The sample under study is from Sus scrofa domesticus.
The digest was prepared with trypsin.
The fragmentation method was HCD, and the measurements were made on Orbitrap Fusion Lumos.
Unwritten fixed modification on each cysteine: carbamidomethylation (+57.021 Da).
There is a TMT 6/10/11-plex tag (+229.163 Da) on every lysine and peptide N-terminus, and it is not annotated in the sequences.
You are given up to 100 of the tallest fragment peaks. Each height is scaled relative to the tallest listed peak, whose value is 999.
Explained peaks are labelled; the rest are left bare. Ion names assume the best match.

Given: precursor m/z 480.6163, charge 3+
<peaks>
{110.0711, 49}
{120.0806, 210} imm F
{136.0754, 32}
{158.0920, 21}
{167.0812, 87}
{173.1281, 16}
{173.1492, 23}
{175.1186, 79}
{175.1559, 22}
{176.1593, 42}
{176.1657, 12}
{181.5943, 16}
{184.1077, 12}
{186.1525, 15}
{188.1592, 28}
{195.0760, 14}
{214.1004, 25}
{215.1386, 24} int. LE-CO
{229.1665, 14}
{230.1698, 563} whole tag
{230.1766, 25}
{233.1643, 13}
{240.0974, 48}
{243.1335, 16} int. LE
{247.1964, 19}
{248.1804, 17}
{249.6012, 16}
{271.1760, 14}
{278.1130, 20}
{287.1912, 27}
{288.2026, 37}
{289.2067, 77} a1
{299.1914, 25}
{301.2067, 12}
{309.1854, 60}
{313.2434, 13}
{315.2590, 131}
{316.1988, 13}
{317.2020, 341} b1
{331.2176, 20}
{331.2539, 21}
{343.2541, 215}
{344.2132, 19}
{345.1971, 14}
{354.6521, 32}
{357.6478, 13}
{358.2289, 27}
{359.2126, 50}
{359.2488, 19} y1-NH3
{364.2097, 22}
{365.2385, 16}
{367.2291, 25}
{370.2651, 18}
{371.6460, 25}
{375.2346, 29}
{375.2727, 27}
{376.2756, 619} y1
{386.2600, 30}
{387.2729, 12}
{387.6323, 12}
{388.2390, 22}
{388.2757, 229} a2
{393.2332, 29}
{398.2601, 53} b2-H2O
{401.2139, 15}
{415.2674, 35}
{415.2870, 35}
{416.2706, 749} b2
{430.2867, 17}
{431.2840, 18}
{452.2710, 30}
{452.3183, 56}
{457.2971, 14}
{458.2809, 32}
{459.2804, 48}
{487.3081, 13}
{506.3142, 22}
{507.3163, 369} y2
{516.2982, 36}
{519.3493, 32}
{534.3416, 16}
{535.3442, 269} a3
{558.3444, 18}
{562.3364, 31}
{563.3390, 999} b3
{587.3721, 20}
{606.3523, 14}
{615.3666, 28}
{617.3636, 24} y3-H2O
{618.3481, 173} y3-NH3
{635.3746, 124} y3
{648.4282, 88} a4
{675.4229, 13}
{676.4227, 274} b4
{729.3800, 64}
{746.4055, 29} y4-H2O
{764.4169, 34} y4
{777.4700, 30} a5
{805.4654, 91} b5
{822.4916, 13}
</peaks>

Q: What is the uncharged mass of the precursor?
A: Subtract 1.00728 from the m/z and multiply the result by 3: 1438.827 Da.

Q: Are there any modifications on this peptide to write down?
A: No, none to report.

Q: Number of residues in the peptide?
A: Length: 8 residues.

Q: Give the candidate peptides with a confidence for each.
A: SVFLEQMK
Probability: 0.99